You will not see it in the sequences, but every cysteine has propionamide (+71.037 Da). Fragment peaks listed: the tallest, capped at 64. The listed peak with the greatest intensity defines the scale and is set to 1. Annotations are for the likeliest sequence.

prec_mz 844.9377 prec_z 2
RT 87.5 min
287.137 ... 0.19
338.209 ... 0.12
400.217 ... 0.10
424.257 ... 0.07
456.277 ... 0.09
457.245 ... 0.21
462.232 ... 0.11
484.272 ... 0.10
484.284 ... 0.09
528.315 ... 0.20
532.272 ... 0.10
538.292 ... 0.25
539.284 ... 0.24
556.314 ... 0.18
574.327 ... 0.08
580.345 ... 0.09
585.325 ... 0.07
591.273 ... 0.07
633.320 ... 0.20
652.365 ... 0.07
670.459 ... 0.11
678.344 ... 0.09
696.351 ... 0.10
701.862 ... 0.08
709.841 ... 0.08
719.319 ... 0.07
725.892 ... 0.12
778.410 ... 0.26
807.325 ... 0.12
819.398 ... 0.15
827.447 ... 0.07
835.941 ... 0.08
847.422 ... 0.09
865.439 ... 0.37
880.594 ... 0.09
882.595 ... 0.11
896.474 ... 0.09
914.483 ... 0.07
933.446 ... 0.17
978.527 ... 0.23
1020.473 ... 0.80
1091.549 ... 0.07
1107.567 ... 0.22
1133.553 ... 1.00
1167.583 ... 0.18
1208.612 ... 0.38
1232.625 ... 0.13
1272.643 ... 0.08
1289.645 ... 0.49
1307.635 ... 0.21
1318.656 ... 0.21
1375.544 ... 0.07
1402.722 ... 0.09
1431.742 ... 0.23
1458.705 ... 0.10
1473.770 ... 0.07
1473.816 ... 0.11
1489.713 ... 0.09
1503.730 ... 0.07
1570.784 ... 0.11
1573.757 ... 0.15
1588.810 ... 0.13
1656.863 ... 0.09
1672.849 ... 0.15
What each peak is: 532.27 [y4], 633.32 [y5], 819.40 [y6], 933.45 [y7], 1020.47 [y8], 1133.55 [y9], 1232.63 [y10], 1289.65 [y11], 1402.72 [y12], 701.86 [y12(2+)], 1473.77 [y13], 287.14 [b3], 400.22 [b4], 457.25 [b5], 556.31 [b6], 1272.64 [b12], 538.29 [b6-H2O], 539.28 [b6-NH3], 652.37 [b7-NH3], 528.32 [a6], 835.94 [parent-H2O(2+)]
Ranked matches:
- NTALGVISNWTDELR, probability 99%
Chemical formula: C73H117N21O25
Error: +4.7 ppm
Cleavages seen: 11 of 14
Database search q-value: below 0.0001
Protein: Nitric oxide synthase 1 (NOS1, P29475)
Protein's organism: Homo sapiens
Measured neutral mass: 1687.861 Da
Residues the ladder does not order: N1-T2, E13-R15

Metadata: This sample is of Homo sapiens origin. Sample details: material: cerebral cortex; clinical group: chronic traumatic encephalopathy; extract: sarkosyl-insoluble fraction. The digesting enzyme was trypsin. Instrument for these spectra: timsTOF Pro.